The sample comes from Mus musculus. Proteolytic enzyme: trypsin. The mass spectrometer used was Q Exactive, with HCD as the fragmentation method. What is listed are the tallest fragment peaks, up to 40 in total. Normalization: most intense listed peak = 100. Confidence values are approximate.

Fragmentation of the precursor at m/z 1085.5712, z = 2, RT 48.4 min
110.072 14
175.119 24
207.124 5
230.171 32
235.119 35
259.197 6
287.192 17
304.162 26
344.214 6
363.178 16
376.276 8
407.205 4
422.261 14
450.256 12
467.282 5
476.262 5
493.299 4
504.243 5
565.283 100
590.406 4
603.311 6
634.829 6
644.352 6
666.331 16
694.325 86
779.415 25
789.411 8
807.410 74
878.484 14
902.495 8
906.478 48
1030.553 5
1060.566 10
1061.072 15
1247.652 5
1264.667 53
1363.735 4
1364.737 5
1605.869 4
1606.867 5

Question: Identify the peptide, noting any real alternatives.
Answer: (tmt)-GYDELVPHQISVVAEER
Posterior probability: 99%

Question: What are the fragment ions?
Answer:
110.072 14 Imm-H
175.119 24 y1
207.124 5 int PH-CO
230.171 32 cleaved tag
235.119 35 int PH
259.197 6 a1
287.192 17 b1
304.162 26 y2
344.214 6 ?
363.178 16 int PHQ
376.276 8 ?
407.205 4 ?
422.261 14 a2
450.256 12 b2
467.282 5 ?
476.262 5 int PHQI
493.299 4 ?
504.243 5 y4
565.283 100 b3
590.406 4 ?
603.311 6 y5
634.829 6 b9^2
644.352 6 ?
666.331 16 a4
694.325 86 b4
779.415 25 a5
789.411 8 y7
807.410 74 b5
878.484 14 a6
902.495 8 y8
906.478 48 b6
1030.553 5 y9
1060.566 10 ?
1061.072 15 ?
1247.652 5 ?
1264.667 53 y11
1363.735 4 y12
1364.737 5 y12 M+1
1605.869 4 y14
1606.867 5 y14 M+1

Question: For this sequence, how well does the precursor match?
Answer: Calculated m/z 1085.5707 implies an error of +0.4 ppm.